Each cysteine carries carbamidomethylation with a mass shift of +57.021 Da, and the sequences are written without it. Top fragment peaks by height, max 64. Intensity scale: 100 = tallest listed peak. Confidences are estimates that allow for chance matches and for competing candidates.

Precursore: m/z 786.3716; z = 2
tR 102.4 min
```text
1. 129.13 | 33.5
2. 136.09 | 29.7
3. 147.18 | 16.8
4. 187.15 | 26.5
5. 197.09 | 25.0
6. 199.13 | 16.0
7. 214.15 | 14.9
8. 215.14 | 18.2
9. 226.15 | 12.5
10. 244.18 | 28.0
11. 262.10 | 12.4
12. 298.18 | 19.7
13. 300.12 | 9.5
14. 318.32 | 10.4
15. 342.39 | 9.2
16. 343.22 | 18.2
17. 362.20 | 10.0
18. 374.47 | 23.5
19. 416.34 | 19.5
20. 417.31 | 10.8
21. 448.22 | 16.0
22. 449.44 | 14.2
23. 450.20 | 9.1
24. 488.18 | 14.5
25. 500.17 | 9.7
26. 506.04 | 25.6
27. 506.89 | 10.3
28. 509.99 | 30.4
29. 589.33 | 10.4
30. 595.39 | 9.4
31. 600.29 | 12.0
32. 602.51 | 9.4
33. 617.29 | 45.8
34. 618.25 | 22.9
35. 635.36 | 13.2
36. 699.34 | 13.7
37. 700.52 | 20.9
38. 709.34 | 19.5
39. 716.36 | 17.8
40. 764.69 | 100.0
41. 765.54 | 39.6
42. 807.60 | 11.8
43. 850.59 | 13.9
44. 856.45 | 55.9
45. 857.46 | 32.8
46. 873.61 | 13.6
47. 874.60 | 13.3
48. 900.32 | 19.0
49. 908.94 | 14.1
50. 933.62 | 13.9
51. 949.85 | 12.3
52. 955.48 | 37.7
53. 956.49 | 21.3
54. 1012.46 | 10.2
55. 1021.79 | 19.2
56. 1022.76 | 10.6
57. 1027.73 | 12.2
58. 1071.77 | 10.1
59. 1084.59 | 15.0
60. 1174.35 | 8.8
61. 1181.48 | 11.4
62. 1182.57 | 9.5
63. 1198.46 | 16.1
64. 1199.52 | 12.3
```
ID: [-17.0265]-QYVNEVFNFSVDK (prob. 99%)
Chemical formula: C73H102N16O23
Calculated mass: 1570.7304 Da
Intensity explained: 42%
Bond coverage: 9 of 12
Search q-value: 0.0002
Source protein: Protein Aster-B (Gramd1b, Q80TI0)
Measured neutral mass: 1570.729 Da
Order taken from the database: Q1-V3, S10-V11
Peak annotations:
129.13: y1-18
136.09: imm(Y)
147.18: y1
244.18: y2-18
262.10: y2
343.22: y3-18
448.22: y4
488.18: b4
589.33: a5
595.39: y5
600.29: b5-17
617.29: b5
618.25: b5 isotope
699.34: b6-17
709.34: y6
716.36: b6
856.45: y7
857.46: y7 isotope
955.48: y8
956.49: y8 isotope
1084.59: y9
1198.46: y10
1199.52: y10 isotope

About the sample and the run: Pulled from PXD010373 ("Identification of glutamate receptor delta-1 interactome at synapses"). Biological source: Mus musculus. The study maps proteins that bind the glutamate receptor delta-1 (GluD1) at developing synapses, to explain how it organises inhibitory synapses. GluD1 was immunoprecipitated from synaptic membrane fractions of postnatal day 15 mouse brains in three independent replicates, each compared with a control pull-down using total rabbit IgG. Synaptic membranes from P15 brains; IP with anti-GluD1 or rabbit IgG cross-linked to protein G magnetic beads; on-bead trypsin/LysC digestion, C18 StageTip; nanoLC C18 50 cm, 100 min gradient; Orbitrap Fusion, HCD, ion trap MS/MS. The protease used was trypsin. Measured on Orbitrap Fusion Lumos (HCD). Low-resolution MS/MS; allow 0.5 m/z on fragment masses.